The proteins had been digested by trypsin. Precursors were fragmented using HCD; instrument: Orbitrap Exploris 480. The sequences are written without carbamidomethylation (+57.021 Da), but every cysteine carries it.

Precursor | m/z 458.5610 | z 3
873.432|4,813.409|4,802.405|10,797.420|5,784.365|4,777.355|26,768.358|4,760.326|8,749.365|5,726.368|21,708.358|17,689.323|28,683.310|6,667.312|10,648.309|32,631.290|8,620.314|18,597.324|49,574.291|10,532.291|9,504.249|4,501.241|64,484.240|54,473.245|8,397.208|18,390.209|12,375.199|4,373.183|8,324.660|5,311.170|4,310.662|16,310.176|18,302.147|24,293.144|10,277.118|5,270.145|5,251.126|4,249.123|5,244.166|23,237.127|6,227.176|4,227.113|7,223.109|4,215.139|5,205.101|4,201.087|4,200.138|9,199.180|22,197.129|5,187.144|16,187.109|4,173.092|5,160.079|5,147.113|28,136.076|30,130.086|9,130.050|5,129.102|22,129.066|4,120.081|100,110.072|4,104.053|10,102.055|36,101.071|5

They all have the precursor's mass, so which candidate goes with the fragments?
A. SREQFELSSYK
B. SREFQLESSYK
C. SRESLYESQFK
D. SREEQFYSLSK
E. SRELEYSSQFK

SREQFELSSYK, option A. Matched b and y ions: 13 for A, 9 for B, 3 for C, 5 for D and 3 for E.

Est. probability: 0.99
Peak labels:
101.071  imm. Q
102.055  imm. E
120.081  imm. F
129.102  y1-H2O
130.086  y1-NH3
136.076  imm. Y
147.113  y1
227.113  b2-NH3
249.123  int FE-CO
251.126  b4^2
277.118  int FE
310.176  y2
324.660  b5^2
373.183  b3
397.208  y3
473.245  a4
484.240  y4
501.241  b4
597.324  y5
620.314  a5
631.290  b5-NH3
648.309  b5
708.358  y6-H2O
726.368  y6
760.326  b6-NH3
777.355  b6
873.432  y7